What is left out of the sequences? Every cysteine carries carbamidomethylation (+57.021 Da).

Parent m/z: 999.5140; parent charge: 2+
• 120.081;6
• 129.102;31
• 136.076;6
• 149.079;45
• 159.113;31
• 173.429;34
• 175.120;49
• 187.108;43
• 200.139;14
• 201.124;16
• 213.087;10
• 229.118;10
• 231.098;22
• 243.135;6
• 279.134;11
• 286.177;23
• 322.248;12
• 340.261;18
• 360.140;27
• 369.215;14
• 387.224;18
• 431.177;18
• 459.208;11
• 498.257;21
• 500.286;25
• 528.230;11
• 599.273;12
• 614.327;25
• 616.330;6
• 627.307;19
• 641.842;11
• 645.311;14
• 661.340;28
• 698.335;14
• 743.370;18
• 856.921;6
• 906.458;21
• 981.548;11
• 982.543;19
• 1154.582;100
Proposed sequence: SVVTEEAKPNSIENPIDR - 0.99
Molecular formula: C84H140N24O32
Intensity explained: 70%
Bonds covered: 10 of 17
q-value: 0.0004
Neutral mass: 1997.013 Da
Explained peaks:
159.113	a2
175.120	y1
187.108	b2
200.139	internal-AK
201.124	internal-VT
213.087	internal-TE-H2O
229.118	internal-ID
231.098	internal-TE
243.135	internal-IE
286.177	b3
360.140	internal-TEE
369.215	b4-H2O
387.224	b4
431.177	internal-TEEA
459.208	internal-VTEE
498.257	b5-H2O
500.286	y4
614.327	y5
627.307	b6-H2O
641.842	y11++
645.311	b6
698.335	b7-H2O
743.370	y6
856.921	y15++
906.458	y16++
1154.582	y10

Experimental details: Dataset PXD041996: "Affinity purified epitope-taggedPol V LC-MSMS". Species sampled: Arabidopsis thaliana. The sample: strain: T87 cell line; material: cultured cells; genotype: stably expressing 3xFLAG-10xHis-NRPE1 and GFP; extract: anti-FLAG affinity purified Pol V complex; medium: JPL3 medium. Proteolysis: trypsin. The instrument was Q Exactive, and the fragmentation method was HCD.